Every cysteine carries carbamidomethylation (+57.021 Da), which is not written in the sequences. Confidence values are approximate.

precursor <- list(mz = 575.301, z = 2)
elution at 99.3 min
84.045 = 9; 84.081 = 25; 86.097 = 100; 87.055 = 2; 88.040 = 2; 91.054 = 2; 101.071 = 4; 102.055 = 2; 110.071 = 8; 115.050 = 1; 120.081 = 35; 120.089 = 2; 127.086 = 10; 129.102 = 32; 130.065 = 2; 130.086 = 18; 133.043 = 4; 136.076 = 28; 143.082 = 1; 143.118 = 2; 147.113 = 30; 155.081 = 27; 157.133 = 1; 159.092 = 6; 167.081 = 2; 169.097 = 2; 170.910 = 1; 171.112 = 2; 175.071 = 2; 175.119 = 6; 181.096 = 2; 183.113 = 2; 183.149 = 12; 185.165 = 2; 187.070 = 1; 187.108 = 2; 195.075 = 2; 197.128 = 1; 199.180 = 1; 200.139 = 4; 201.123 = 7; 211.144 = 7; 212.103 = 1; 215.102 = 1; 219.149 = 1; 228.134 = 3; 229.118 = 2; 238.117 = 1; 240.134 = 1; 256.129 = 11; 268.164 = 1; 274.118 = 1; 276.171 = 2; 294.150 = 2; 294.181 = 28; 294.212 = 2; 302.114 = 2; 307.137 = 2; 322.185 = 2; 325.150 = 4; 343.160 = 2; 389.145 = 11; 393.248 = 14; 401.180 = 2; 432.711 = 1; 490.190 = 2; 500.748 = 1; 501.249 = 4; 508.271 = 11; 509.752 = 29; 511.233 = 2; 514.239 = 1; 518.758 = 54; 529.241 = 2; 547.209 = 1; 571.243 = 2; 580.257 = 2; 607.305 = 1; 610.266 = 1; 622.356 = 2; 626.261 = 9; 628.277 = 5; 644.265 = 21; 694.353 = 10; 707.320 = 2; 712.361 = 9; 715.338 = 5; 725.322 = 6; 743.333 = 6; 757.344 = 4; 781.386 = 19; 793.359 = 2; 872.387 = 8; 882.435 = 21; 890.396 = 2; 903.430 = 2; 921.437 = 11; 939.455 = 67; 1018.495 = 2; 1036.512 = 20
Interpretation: IPGTSWDVFK
Probability: 99%
Theoretical neutral mass: 1148.5866 Da
Matched intensity: 76%
Matched peaks:
ion	m/z
imm. K-NH3	84.08
imm. L/I	86.10
imm. D	88.04
imm. F	120.08
int. PG-CO	127.09
y_1-H2O	129.10
y_1-NH3	130.09
y_1	147.11
int. PG	155.08
imm. W	159.09
a_2	183.15
int. DV-CO	187.11
b_2	211.14
int. DV	215.10
int. PGT-H2O	238.12
int. PGT	256.13
b_3	268.16
int. SW	274.12
y_2-H2O	276.17
y_2	294.18
int. WD	302.11
int. PGTS	343.16
int. SWD	389.15
y_3	393.25
int. WDV	401.18
y_7-H2O++	432.71
int. TSWD	490.19
y_4	508.27
y_9-H2O++	509.75
y_9++	518.76
int. PGTSW	529.24
int. PGTSWD	644.27
y_5	694.35
b_7	757.34
y_6	781.39
y_7	882.44
y_8-H2O	921.44
y_8	939.46
y_9-H2O	1018.50
y_9	1036.51

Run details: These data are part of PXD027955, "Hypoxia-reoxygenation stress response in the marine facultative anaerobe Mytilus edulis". The analysed material came from Mytilus edulis. Experimental condition: material: digestive gland mitochondria; extract: phosphoprotein enrichment; treatment: normoxic control. Cleavage enzyme: trypsin. Acquired on Q Exactive.